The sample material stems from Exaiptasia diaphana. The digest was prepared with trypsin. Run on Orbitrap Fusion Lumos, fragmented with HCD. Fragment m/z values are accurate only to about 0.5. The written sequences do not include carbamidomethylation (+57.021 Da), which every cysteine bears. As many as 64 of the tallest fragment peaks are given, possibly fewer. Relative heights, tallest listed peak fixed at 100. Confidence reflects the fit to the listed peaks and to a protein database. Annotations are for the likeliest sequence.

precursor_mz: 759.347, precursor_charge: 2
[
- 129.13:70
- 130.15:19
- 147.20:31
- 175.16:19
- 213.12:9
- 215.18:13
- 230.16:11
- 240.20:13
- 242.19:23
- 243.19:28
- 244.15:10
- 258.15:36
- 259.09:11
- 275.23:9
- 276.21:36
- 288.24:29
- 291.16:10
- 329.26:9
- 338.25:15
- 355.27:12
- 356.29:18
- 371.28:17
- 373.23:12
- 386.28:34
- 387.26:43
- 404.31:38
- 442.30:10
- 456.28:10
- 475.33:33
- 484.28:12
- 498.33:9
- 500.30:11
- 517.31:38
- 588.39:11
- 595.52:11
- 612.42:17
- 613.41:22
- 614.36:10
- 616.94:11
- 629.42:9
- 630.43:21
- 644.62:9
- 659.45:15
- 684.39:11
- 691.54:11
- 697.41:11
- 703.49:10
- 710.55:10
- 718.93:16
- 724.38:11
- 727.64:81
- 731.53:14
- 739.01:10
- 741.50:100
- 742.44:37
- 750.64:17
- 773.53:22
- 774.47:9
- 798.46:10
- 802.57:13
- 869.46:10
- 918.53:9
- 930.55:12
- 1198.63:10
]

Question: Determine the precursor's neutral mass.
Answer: By the relation M = (m/z − 1.00728) × 2, M is 1516.679 Da.

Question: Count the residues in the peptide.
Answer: Residue count: 13.

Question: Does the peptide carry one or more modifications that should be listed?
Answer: Yes: cyclisation to pyroglutamate on the N-terminus and oxidation on M2.

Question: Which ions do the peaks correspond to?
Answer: 147.20 = y1+, 276.21 = y2+, 404.31 = y3+, 475.33 = y4+, 588.39 = y5+, 659.45 = y6+, 773.53 = y7+, 630.43 = y11++, 930.55 = b8+, 129.13 = y1-H2O+, 386.28 = y3-H2O+, 242.19 = b2-NH3+, 484.28 = b4-H2O+, 387.26 = y7++ or y3-NH3+, 750.64 = precursor-H2O++, 774.47 = y7+ isotope

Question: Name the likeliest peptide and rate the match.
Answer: [Gln->pyro-Glu]-QM[Oxidation]ENDKNAIAQEK (0.99)

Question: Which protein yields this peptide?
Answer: Rootletin-like coiled-coil domain-containing protein (A0A913X998), residues 802 to 814.

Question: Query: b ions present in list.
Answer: b8.